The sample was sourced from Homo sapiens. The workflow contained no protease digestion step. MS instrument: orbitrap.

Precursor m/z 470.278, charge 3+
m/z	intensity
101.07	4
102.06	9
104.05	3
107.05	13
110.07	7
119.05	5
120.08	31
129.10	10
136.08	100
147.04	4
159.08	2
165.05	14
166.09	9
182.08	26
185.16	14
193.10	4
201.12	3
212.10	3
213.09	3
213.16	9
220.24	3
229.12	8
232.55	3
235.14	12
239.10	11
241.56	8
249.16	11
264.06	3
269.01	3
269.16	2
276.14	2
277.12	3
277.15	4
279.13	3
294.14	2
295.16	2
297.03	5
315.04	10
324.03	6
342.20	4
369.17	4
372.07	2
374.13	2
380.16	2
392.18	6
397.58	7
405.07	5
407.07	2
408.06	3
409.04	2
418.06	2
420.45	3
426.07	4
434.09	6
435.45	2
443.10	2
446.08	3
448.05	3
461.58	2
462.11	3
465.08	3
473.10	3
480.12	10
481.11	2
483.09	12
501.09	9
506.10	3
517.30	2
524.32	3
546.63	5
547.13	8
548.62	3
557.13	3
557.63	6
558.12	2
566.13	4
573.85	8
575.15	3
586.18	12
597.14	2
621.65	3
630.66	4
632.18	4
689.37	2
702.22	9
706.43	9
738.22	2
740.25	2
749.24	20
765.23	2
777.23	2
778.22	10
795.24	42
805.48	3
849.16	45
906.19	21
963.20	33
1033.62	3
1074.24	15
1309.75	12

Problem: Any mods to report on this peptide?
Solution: No, nothing to report.

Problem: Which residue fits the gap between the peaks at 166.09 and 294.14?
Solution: Peak-to-peak difference 128.05; matches glutamine (Q), residue mass 128.06.

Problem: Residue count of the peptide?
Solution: Length: 12 residues.

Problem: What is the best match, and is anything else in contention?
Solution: VYLDLVKKGVQF (98%)

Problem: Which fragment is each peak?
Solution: 101.07 [imm(Q)] | 120.08 [imm(F)] | 136.08 [imm(Y)] | 166.09 [y1] | 235.14 [a2] | 276.14 [y2-H2O] | 277.12 [y2-NH3] | 294.14 [y2] | 342.20 [internal LDL] | 392.18 [internal YLD] | 517.30 [y9++] | 573.85 [y10++] | 706.43 [y6] | 805.48 [y7] | 1033.62 [y9] | 1309.75 [y11]

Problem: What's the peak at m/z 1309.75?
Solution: m/z 1309.75 = y11; the last 11 residues (YLDLVKKGVQF), charge 1+.

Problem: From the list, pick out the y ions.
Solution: y1, y2, y6, y7, y9, y10 and y11.

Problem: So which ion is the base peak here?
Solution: The peak at m/z 136.08 is the ion imm(Y), which here means the immonium ion of tyrosine.

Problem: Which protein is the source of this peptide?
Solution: TOM1-like protein 1 (TOM1L1, O75674), residues 142 to 153.